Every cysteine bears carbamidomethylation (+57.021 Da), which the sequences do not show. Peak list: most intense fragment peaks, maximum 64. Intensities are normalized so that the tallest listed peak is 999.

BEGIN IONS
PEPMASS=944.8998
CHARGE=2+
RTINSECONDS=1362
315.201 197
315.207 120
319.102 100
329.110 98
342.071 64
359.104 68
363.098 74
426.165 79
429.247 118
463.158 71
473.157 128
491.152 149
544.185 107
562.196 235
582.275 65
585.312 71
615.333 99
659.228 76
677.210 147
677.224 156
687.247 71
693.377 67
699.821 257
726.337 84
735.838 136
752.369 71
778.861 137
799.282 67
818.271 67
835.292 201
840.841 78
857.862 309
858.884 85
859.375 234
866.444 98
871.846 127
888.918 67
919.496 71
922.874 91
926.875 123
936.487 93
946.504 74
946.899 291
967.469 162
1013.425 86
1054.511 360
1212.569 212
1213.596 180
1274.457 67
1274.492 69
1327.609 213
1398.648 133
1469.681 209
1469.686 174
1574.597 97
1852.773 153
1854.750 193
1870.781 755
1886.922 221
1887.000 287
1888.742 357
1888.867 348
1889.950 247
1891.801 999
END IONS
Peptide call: GDCSAADGTSTGGHWNPAK
Conf.: 99%
Modified residues: only the fixed ones
Chemical formula: C76H113N25O30S
Theoretical neutral mass: 1887.7806 Da
Explained intensity: 34%
Cleavages seen: 13 of 18
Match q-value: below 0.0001
From protein: Superoxide dismutase family protein (D1631_03185, A0A3M7TDQ3)
Protein positions: 70-88
Residues the ladder does not order: G1-D2, G8-T9, G12-H14, P17-A18
Ion assignments: 1054.511 y10, 699.821 y14^2+, 562.196 b6, 1327.609 y13, 1212.569 y12, 1469.681 y15, 835.292 b9, 315.201 y3, 967.469 y9, 677.224 b7, 491.152 b5, 778.861 y16^2+, 1398.648 y14, 871.846 b18^2+, 429.247 y4, 544.185 b6-18, 615.333 y5, 866.444 y8, 1574.597 b16, 858.884 y17^2+, 726.337 y15-18^2+, 363.098 int DCS, 463.158 a5, 1274.457 b14

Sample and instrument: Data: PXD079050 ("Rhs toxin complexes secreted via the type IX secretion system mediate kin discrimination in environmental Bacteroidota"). Species of origin: Chryseobacterium nematophagum. Conditions of this sample: material: culture supernatant (secreted proteins); time: overnight culture; extract: TCA precipitation. For digestion, trypsin was used. Instrument = timsTOF HT.